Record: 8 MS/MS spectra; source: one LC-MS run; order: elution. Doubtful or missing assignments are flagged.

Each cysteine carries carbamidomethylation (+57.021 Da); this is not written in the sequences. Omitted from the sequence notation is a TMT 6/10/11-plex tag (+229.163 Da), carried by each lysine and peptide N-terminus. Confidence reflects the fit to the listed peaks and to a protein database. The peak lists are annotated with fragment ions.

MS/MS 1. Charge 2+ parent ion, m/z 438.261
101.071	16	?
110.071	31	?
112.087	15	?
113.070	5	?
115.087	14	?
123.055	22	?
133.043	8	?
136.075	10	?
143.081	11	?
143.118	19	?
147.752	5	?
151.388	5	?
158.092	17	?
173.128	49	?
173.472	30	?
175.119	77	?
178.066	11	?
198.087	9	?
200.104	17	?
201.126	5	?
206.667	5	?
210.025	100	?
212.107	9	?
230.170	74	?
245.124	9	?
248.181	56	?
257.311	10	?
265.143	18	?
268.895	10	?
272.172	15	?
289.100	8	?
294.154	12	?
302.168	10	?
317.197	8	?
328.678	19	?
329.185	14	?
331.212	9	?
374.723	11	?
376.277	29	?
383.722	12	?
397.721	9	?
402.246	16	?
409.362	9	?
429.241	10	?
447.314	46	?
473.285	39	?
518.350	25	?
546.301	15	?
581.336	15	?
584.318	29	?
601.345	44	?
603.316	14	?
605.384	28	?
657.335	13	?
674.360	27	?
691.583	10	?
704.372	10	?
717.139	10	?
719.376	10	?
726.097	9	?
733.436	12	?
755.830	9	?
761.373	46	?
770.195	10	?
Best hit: unidentified

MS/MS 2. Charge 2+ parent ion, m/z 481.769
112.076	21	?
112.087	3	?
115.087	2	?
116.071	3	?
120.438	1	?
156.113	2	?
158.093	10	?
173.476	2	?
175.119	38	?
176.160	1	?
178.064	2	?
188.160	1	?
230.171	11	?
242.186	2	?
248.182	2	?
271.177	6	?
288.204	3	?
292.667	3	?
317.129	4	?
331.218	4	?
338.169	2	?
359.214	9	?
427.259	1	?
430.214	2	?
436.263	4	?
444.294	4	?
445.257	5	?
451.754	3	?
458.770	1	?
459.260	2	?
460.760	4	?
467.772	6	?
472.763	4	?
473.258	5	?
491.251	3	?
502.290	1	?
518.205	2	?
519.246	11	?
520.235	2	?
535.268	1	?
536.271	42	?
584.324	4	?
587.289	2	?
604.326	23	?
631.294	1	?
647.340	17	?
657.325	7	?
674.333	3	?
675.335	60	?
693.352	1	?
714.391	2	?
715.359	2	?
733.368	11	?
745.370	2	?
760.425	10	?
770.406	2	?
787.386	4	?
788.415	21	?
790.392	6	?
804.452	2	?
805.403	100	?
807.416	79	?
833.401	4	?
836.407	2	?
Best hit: unknown

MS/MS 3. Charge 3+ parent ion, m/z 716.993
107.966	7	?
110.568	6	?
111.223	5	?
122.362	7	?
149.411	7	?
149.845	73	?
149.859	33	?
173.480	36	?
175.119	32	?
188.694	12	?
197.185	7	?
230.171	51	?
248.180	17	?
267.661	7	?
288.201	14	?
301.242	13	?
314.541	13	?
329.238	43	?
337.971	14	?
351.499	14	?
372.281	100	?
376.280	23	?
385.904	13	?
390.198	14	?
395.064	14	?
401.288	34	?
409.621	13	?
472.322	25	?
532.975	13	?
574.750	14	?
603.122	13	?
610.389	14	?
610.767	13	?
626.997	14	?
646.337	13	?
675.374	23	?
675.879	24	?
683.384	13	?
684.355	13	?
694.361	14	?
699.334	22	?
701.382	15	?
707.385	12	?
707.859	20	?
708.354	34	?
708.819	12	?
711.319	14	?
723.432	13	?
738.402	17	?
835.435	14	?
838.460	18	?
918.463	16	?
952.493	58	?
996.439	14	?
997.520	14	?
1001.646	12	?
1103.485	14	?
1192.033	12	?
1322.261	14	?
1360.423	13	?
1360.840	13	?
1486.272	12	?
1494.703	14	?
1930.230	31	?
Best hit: unknown

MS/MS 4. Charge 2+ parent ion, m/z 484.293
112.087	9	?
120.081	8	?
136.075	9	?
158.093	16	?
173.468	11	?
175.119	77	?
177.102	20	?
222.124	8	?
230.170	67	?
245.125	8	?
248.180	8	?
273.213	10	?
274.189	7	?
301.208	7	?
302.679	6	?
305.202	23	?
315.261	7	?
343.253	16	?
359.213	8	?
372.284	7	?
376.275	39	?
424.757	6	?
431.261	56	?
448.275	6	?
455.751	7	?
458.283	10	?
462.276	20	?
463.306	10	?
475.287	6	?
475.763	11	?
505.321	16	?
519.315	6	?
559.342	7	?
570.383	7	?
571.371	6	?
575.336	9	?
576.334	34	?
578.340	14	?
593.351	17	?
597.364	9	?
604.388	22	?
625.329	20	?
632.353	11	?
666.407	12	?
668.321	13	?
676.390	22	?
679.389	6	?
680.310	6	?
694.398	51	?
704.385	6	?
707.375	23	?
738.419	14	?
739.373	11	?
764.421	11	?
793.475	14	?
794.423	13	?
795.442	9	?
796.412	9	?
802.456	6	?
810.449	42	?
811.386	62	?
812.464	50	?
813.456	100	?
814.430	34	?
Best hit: no reliable match

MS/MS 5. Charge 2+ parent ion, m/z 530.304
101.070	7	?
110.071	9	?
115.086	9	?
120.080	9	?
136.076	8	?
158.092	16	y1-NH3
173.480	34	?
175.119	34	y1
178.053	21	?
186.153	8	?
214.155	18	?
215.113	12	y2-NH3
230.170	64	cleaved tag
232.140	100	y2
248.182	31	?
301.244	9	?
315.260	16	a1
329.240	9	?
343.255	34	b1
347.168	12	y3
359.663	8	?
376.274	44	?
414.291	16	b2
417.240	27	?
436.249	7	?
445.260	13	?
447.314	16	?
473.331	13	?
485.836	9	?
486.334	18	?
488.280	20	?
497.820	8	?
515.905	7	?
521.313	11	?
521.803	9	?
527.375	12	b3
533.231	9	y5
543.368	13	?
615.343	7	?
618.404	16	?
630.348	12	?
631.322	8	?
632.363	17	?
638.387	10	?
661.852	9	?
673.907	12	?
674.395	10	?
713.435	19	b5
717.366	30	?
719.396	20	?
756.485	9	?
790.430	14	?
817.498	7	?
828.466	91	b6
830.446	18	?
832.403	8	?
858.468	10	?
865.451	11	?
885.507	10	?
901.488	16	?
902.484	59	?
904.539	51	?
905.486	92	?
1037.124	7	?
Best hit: LAIGEDGR
Probability correct: 0.80

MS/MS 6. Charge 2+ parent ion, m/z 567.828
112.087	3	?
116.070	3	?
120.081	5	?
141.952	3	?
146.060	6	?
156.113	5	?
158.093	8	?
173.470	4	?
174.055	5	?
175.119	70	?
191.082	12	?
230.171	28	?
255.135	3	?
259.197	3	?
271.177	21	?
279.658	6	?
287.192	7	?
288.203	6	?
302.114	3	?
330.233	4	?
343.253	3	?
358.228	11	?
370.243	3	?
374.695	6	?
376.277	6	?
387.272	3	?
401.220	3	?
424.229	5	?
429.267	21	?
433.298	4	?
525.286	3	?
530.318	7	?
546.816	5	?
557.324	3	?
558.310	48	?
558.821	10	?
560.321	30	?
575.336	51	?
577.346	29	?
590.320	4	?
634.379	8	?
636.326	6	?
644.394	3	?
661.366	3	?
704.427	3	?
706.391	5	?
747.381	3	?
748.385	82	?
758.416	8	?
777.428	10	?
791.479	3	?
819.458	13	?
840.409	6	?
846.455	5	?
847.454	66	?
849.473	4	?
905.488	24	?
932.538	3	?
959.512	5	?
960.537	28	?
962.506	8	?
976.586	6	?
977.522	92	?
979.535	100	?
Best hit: unidentified

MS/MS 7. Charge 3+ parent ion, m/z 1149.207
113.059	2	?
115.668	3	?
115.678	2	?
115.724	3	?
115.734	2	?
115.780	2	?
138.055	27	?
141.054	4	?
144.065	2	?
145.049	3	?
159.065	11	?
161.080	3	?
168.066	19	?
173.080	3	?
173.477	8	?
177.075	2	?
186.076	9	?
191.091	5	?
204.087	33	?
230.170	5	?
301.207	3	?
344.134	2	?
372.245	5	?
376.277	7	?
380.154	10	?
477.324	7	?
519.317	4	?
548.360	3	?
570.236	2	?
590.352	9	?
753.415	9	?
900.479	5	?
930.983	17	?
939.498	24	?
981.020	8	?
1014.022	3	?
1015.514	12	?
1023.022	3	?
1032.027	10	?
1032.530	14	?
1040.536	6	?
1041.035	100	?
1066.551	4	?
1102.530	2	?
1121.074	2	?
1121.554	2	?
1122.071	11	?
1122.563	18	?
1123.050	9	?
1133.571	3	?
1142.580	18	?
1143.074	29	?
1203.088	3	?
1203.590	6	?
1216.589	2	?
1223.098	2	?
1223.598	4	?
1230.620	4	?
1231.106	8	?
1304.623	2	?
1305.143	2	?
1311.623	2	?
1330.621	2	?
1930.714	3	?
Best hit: none found

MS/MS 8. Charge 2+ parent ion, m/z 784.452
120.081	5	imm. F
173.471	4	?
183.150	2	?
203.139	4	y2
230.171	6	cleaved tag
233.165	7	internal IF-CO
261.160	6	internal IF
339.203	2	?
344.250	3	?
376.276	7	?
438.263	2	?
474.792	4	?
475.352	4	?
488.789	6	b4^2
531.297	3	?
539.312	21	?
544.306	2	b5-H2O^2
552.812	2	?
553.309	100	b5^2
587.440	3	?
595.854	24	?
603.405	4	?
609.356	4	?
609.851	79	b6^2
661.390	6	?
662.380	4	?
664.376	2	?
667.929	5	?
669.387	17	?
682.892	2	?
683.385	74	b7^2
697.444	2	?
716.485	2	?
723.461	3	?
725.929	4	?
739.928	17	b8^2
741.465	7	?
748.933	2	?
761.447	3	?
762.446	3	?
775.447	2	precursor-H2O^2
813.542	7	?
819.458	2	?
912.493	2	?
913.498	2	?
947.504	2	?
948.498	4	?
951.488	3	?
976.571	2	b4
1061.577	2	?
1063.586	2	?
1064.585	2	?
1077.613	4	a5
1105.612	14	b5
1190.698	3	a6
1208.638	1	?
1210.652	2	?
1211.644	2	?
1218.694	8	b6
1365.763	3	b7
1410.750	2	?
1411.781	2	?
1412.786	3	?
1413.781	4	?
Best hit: KQCTEIFLA
Probability correct: 0.80

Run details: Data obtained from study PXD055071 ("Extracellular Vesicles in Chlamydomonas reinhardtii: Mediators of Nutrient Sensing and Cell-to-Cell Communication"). Source organism: Chlamydomonas reinhardtii. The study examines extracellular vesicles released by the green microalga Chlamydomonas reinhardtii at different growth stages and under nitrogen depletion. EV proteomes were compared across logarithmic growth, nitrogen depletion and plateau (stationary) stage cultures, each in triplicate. Experimental condition: material: extracellular vesicles from culture medium. The protease here was trypsin. The instrument in this experiment was Orbitrap Fusion; ions were fragmented by HCD.